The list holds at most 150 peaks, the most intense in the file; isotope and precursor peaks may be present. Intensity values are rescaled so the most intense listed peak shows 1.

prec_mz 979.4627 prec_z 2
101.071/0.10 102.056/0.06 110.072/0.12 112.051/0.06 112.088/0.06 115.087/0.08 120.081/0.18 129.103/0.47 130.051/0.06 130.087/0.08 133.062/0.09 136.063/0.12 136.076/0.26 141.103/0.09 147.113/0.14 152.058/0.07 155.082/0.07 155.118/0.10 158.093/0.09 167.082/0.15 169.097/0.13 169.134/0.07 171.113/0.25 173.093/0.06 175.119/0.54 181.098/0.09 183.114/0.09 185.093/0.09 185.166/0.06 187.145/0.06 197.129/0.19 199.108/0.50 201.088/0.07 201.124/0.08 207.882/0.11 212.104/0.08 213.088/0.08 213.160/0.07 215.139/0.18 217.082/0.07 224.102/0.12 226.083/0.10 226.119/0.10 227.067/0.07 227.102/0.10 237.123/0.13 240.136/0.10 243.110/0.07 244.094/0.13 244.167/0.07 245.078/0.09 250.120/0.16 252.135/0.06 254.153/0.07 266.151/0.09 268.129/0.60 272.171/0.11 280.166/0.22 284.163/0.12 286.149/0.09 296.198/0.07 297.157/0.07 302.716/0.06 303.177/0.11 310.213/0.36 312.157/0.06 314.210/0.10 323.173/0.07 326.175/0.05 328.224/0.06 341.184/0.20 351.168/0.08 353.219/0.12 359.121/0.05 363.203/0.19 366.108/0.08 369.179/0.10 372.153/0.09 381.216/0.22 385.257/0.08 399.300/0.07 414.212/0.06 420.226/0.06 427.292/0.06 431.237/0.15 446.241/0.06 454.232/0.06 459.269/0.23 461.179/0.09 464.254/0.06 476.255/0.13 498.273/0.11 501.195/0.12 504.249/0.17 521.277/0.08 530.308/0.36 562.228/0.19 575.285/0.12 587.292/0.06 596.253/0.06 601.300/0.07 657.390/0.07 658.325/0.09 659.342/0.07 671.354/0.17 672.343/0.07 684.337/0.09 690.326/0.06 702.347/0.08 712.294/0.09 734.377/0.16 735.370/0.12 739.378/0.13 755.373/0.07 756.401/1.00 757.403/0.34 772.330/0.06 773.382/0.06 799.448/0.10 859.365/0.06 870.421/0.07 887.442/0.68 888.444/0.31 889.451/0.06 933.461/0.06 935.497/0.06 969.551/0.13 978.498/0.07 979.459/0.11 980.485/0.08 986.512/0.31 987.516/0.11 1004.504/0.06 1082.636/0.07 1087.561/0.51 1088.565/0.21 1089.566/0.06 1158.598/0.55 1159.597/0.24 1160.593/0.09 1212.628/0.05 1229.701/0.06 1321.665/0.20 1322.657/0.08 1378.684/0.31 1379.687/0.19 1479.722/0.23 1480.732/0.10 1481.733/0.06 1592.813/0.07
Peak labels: 175.119 = y1 +R; 303.177 = y2 +Q; 431.237 = y3 +Q; 530.308 = y4 +V; 659.342 = y5 +E; 756.401 = y6 +P; 887.442 = y7 +M; 986.512 = y8 +V; 1087.561 = y9 +T; 1158.598 = y10 +A; 1321.665 = y11 +Y; 1378.684 = y12 +G; 1479.722 = y13 +T; 1592.813 = y14 +L; 199.108 = b2 +TP; 366.108 = b3 +S[+79.9663]; 158.093 = y1-17; 286.149 = y2-17; 414.212 = y3-17; 739.378 = y6-17; 870.421 = y7-17; 181.098 = b2-18; 268.129 = b3-98; 381.216 = b4-98; 461.179 = b4-18; 562.228 = b5-18; 702.347 = b7-98; 773.382 = b8-98; 171.113 = a2; 979.459 = precursor^2+; 155.082 = int(AT-18); 173.093 = int(AT); 183.114 = int(TV-18); 187.145 = int(LT-28); 197.129 = int(LT-18); 201.124 = int(TV); 215.139 = int(LT); 227.102 = int(PE); 454.232 = int(PEVQ); 101.071 = imm(Q); 102.056 = imm(E); 112.088 = imm(R-17); 136.076 = imm(Y); 757.403 = y6 M+1; 888.444 = y7 M+1; 889.451 = y7 M+2; 987.516 = y8 M+1; 1088.565 = y9 M+1; 1089.566 = y9 M+2; 1159.597 = y10 M+1; 1160.593 = y10 M+2; 1322.657 = y11 M+1; 1379.687 = y12 M+1; 1480.732 = y13 M+1; 1481.733 = y13 M+2
Call: TPS[+79.9663]LTGYATVMPEVQQR - 85% or T[+79.9663]PSLTGYATVMPEVQQR - 15%
The fragments leave the site open.
Elemental formula: C81H133N22O30PS | Precursor error: +4.7 ppm | Share of listed intensity explained: 53% | Backbone bonds with an ion: 15 of 16 | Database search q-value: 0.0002 | Protein: Uncharacterized protein (NCU02272, Q7S594) | Location: 859-875 | Neutral mass: 1956.911 Da | Residues whose order the peaks leave open: T1-P2

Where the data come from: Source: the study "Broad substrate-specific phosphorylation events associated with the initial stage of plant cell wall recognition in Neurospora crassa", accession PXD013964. Material from Neurospora crassa was analysed. Sample details: strain: FGSC 2489; genotype: wild type; medium: Vogel's salts, pre-grown on 2% sucrose; treatment: D-galacturonic acid + L-rhamnose; dose: 1 mM each; time: 2 minute; extract: IMAC phosphopeptide enrichment. Proteins were proteolysed with trypsin. These spectra were measured on Q Exactive.